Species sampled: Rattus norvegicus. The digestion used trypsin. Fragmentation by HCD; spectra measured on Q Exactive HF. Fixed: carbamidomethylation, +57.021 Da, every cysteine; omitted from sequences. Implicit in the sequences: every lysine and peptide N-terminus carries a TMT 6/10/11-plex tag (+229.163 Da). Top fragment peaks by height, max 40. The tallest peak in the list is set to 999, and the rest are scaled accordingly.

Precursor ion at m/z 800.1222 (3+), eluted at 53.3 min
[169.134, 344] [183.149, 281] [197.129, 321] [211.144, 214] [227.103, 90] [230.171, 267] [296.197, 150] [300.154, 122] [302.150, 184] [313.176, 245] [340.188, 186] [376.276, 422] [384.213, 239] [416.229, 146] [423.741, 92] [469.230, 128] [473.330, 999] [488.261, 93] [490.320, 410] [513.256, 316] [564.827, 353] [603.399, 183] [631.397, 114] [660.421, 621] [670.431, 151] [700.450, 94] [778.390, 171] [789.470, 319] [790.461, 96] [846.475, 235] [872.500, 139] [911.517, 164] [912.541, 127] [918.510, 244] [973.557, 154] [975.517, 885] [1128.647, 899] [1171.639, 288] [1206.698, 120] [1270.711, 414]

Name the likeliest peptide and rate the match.
LM[+15.9949]LGWEPVVPLEEGLNK, probability 99%

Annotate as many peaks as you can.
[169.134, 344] [int PV-CO] [183.149, 281] [int PL-CO] [197.129, 321] [int PV] [211.144, 214] [int PL] [227.103, 90] [int EP] [230.171, 267] [tag ion] [296.197, 150] [int PVV] [300.154, 122] [int EGL] [302.150, 184] [?] [313.176, 245] [?] [340.188, 186] [int PLE] [376.276, 422] [y1] [384.213, 239] [?] [416.229, 146] [?] [423.741, 92] [?] [469.230, 128] [int PLEE] [473.330, 999] [?] [488.261, 93] [?] [490.320, 410] [y2] [513.256, 316] [?] [564.827, 353] [y8(2+)] [603.399, 183] [y3] [631.397, 114] [?] [660.421, 621] [y4] [670.431, 151] [?] [700.450, 94] [?] [778.390, 171] [?] [789.470, 319] [y5] [790.461, 96] [?] [846.475, 235] [b5] [872.500, 139] [?] [911.517, 164] [b6-CH4SO] [912.541, 127] [?] [918.510, 244] [y6] [973.557, 154] [?] [975.517, 885] [b6] [1128.647, 899] [y8] [1171.639, 288] [b8] [1206.698, 120] [?] [1270.711, 414] [b9]

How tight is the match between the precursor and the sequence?
Calculated m/z: 800.1201; error: +2.7 ppm.

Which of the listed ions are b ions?
b5, b6, b8 and b9.